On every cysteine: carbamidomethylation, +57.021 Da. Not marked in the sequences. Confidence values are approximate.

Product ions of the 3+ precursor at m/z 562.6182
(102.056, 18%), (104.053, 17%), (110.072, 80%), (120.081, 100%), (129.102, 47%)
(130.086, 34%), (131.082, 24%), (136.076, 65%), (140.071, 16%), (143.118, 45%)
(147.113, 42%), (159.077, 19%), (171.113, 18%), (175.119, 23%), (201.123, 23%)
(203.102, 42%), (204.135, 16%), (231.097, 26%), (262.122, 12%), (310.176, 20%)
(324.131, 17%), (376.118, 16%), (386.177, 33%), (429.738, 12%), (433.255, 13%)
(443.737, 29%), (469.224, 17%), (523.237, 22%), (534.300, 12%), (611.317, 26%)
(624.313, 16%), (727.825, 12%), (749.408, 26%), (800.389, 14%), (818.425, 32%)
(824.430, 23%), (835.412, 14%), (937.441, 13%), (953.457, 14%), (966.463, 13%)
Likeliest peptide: NRN(deam)HLLHVFDEYK (confidence 60%) / N(deam)RNHLLHVFDEYK (confidence 40%)
From protein: Annexin A4 (ANXA4, P09525); Location: 201-213; Protein's organism: Homo sapiens
Peak assignments for the leading candidate:
y1 147.113
y2 310.176
y6 800.389
y7 937.441
y7^2+ 469.224
b3 386.177
b4 523.237
b4^2+ 262.122
b6 749.408
b7^2+ 443.737
b10^2+ 624.313
y1-18 129.102
y1-17 130.086
immonium E 102.056
immonium H 110.072
immonium F 120.081
immonium Y 136.076

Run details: Species: Homo sapiens. Peptides were produced with trypsin as the protease. Data were collected with HCD fragmentation on Q Exactive Plus.